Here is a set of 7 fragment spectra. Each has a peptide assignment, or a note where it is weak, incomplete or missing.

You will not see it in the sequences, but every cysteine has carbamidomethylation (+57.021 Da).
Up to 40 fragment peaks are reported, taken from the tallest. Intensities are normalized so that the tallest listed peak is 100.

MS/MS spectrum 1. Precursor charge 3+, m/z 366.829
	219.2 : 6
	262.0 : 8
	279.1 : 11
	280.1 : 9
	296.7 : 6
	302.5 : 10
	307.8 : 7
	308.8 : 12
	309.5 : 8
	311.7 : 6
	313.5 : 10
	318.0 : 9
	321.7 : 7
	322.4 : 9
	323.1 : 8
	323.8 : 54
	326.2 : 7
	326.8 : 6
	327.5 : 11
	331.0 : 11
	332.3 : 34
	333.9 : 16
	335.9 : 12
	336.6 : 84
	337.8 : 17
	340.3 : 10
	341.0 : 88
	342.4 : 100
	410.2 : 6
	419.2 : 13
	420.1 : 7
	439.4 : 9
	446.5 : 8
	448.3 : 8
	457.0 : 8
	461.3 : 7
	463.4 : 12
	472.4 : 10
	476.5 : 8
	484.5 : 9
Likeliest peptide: (ac)-MRGPRDS(ph)R as its M+2 isotope
Estimated probability: 90%
Peak identities: y2+ (342.4)

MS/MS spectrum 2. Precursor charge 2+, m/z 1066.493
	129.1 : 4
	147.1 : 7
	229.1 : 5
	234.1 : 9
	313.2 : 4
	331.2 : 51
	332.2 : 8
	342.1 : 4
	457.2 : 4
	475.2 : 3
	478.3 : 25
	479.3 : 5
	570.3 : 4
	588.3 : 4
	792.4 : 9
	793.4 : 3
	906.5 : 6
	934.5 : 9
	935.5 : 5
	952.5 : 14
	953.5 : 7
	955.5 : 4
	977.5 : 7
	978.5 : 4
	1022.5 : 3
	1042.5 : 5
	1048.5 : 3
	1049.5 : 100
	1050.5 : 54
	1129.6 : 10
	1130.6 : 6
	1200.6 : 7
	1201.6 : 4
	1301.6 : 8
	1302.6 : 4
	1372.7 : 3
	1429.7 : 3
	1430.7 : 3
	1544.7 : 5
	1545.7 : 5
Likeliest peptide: unknown

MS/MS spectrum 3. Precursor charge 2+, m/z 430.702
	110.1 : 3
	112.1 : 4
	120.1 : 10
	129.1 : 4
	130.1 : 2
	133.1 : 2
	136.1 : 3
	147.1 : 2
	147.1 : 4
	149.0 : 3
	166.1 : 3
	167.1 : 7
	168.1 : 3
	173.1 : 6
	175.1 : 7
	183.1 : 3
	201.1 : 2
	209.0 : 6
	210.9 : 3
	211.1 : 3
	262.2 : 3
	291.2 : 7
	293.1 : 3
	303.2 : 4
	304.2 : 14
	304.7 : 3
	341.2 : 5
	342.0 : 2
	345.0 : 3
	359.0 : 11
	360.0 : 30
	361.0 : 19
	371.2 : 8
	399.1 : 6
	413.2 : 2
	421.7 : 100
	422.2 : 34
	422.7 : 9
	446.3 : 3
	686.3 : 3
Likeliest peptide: unidentified

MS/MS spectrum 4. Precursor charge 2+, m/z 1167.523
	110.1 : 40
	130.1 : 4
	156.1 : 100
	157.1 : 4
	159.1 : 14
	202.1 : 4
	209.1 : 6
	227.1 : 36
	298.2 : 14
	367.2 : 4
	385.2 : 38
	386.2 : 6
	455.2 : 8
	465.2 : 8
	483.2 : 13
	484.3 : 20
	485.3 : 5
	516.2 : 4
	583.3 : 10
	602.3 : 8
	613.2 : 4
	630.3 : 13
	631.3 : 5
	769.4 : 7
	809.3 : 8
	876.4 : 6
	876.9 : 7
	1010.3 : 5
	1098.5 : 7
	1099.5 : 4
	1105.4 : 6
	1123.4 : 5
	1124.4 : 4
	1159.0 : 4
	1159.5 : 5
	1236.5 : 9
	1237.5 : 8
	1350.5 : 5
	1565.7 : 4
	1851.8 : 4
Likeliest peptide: none found

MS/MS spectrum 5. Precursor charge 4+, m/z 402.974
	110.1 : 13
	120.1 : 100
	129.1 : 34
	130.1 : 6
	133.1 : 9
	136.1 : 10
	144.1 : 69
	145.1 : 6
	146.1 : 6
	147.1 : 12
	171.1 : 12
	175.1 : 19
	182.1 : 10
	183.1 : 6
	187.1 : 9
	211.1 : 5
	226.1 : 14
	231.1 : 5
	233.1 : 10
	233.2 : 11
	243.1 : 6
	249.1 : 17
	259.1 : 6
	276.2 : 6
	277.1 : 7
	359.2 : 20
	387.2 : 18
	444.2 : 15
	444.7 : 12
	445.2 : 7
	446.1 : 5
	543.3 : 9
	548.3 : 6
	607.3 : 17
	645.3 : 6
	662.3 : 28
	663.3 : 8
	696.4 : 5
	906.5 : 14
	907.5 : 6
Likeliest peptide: unidentified

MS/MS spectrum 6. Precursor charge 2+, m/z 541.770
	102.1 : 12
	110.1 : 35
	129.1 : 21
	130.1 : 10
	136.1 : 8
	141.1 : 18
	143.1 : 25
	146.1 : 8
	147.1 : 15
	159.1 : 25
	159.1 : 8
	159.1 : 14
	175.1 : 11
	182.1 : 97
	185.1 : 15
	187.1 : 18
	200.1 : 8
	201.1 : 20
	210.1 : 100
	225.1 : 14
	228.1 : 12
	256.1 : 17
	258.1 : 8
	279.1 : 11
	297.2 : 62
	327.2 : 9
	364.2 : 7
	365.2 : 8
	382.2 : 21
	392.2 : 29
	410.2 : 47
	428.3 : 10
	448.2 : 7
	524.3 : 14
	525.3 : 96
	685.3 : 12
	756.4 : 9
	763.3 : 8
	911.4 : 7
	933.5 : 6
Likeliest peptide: none found

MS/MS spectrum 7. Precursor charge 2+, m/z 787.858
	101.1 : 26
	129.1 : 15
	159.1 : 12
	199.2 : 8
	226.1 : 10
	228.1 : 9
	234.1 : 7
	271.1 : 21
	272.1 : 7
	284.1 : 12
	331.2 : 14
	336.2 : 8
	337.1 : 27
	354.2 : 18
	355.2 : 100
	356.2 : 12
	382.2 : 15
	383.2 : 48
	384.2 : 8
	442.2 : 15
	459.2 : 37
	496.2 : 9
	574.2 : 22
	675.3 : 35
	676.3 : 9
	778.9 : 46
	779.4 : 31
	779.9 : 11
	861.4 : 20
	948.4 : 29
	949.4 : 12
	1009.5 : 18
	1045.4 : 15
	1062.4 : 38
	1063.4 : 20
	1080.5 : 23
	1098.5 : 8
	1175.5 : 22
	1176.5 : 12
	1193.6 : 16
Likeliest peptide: none found

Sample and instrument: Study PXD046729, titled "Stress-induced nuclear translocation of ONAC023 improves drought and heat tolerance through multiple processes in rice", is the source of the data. The sample originates from Oryza sativa. Note that the instrument was LTQ Orbitrap Velos. Fragment tolerance: 0.5 m/z.